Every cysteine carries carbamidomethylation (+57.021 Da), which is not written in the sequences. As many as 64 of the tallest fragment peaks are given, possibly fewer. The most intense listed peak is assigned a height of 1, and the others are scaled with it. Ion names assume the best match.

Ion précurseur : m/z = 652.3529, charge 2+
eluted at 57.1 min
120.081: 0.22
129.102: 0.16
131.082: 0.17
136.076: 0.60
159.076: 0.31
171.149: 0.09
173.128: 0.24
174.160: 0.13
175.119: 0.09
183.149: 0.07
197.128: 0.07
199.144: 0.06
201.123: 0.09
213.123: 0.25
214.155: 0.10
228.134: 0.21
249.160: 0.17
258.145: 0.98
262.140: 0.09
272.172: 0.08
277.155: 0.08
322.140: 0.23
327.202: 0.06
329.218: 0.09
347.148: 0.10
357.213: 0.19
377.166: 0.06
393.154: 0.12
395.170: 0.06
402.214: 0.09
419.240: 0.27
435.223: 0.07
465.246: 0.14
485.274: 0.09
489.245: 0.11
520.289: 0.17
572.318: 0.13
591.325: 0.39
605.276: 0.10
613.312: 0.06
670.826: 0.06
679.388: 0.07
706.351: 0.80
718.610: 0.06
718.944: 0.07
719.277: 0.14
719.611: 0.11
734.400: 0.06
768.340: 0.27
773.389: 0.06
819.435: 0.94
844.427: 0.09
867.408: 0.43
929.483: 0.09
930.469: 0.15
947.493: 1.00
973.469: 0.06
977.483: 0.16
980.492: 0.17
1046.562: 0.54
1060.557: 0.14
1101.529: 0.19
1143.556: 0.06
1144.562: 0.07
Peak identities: y1 +R = 175.12; y3 +PF = 419.24; y4 +T = 520.29; y5 +A = 591.33; y6 +D = 706.35; y7 +I = 819.44; y8 +Q = 947.49; y9 +V = 1046.56; b2 +SA = 159.08; b3 +V = 258.15; b4 +V = 357.21; b5 +Q = 485.27; y3-NH3 = 402.21; y8-H2O = 929.48; y8-NH3 = 930.47; y8-H2O++ = 465.25; a2 = 131.08; a4 = 329.22; internal VV-CO = 171.15; internal VV = 199.14; internal VQ = 228.13; internal VVQ = 327.20; imm F = 120.08
Best candidate: SAVVQIDATPFR - almost certain, 99%
Chemical formula: C58H94N16O18
Calculated monoisotopic mass: 1302.6932 Da
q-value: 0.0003
Taxon: Candida albicans
Measured neutral mass: 1302.691 Da
Order taken from the database: S1-A2, P10-F11
Probable second peptide in the scan: SAYIVYDLDDK (2+), giving y2 = 262.14; b3 = 322.14; y3 = 377.17; b4 = 435.22; y5 = 605.28; y6 = 768.34; y7 = 867.41; y8 = 980.49; y9 = 1143.56

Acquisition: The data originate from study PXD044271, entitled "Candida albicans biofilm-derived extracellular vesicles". Biological source: Candida albicans. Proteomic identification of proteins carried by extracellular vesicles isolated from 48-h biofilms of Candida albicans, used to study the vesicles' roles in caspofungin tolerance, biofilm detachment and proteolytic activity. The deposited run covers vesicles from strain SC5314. Sample conditions: strain: SC5314; material: biofilm-derived extracellular vesicles; medium: RPMI 1640 with HEPES; time: 48 h biofilm growth. The protease here was trypsin. Data were collected on Q Exactive HF.